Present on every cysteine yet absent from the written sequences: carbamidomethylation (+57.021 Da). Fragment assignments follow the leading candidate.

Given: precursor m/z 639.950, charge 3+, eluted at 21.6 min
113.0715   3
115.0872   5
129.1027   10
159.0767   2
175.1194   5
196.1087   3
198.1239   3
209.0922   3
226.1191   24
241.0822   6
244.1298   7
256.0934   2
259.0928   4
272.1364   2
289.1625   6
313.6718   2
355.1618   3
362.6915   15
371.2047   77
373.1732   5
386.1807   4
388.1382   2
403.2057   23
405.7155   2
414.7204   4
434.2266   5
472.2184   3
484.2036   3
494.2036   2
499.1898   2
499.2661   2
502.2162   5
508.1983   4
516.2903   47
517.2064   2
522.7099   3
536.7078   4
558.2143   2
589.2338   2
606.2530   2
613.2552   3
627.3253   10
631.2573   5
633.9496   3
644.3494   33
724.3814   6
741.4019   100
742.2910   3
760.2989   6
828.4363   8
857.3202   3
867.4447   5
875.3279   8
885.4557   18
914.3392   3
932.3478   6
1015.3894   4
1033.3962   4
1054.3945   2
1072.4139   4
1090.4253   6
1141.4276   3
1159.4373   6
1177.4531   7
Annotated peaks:
175.1194  y1 +R
289.1625  y2 +N
403.2057  y3 +N
516.2903  y4 +L
644.3494  y5 +Q
741.4019  y6 +P
371.2047  y6^2
828.4363  y7 +S
414.7204  y7^2
885.4557  y8 +G
244.1298  b2 +DK
373.1732  b3 +E
502.2162  b4 +E
631.2573  b5 +E
760.2989  b6 +E
875.3279  b7 +D
932.3478  b8 +G
1033.3962  b9 +T
517.2064  b9^2
1090.4253  b10 +G
1177.4531  b11 +S
589.2338  b11^2
272.1364  y2-17
386.1807  y3-17
499.2661  y4-17
627.3253  y5-17
724.3814  y6-17
362.6915  y6-17^2
405.7155  y7-18^2
867.4447  y8-18
434.2266  y8-18^2
226.1191  b2-18
355.1618  b3-18
484.2036  b4-18
742.2910  b6-18
857.3202  b7-18
914.3392  b8-18
1015.3894  b9-18
508.1983  b9-18^2
1072.4139  b10-18
536.7078  b10-18^2
1159.4373  b11-18
633.9496  precursor-18^3
159.0767  internal-GT
241.0822  internal-EE-18
259.0928  internal-EE
388.1382  internal-EEE
Putative peptide: DKEEEEDGTGSPQLNNR (0.90)
Mods: none
Calculated mass: 1916.8348 Da
Explained intensity: 90%
Backbone bonds with an ion: 15 of 16
Protein: Beta-arrestin-1 (ARRB1, P49407)
Location: 402-418
Protein's organism: Homo sapiens
Neutral mass: 1916.828 Da

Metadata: Species: Homo sapiens. The technique used to fragment the peptides was HCD.